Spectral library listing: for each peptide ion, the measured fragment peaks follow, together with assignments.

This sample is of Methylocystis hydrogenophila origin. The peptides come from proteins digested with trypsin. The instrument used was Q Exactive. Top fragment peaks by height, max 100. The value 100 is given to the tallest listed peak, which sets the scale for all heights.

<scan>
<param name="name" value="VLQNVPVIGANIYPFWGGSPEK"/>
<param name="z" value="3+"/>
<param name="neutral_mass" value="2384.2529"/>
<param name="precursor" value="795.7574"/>
<mass_to_charge>169.1334 171.1131 175.1195 185.1648 197.1286 198.0876 200.1392 213.1598 214.1190 217.1344 228.1340 229.1186 233.1287 242.1503 243.1088 245.1297 261.1236 310.1761 310.2126 311.1715 313.1880 328.1954 341.2191 342.1777 356.1936 367.2342 373.2082 407.2293 410.2399 426.2721 427.2657 438.2269 441.2444 452.1910 455.2604 460.2397 460.7812 469.2766 502.7452 507.2922 509.3083 517.2635 520.2772 521.2817 524.3198 526.3370 535.2888 537.3015 551.3179 552.3148 554.3290 563.3170 574.2833 584.2744 604.2868 614.2725 632.2767 634.3658 637.4004 651.3879 662.3299 665.2964 665.3992 688.3652 750.4503 760.3621 761.3771 762.3904 764.4648 783.4385 811.4318 858.3782 863.5386 878.4575 907.4283 915.5079 920.5546 926.4446 927.5126 986.4733 990.5439 991.5920 1004.4836 1040.5964 1041.5830 1062.5735 1085.5988 1105.6378 1106.6562 1153.6740 1167.5450 1184.6733 1206.7113 1218.7129 1280.6284 1281.6501 1394.6923 1395.6683 1522.7413 1636.8087</mass_to_charge>
<relInt>6 3 3 9 9 3 5 6 3 6 7 2 4 4 12 8 3 4 4 3 5 3 7 6 13 3 11 14 3 3 3 6 2 3 14 4 4 3 13 3 5 5 3 3 3 7 5 7 3 22 28 3 17 7 3 3 6 2 3 6 3 3 15 4 9 20 11 3 4 4 3 2 7 3 13 2 4 3 5 5 3 5 100 7 3 3 3 9 4 2 40 9 2 4 5 3 4 3 4 3</relInt>
<ion>"internal-VP-CO" "internal-IG" "" "a2" "internal-VP" "" "internal-NI-CO" "b2" "internal-NV" "internal-PF-CO" "internal-NI" "" "internal-YP-CO" "internal-LQ" "internal-QN" "internal-PF" "internal-YP" "" "internal-PVI" "internal-NVP" "" "" "b3" "internal-QNV" "internal-LQN" "internal-PVIG" "y3" "" "internal-NVPV" "" "a4" "" "" "" "b4" "y4" "" "" "y9++" "" "" "y5" "" "" "" "a5" "" "b5-NH3" "" "internal-PVIGAN" "b5" "" "y6" "y10++" "" "" "" "" "" "b6" "" "" "" "" "b7" "y7" "" "" "" "" "" "" "b8" "" "y8" "" "b9" "" "" "y9-H2O" "" "b10" "y9" "" "" "" "" "b11" "" "" "y10" "" "" "b12" "y11" "" "" "" "y14" ""</ion>
</scan>
Confidence in the match: 99%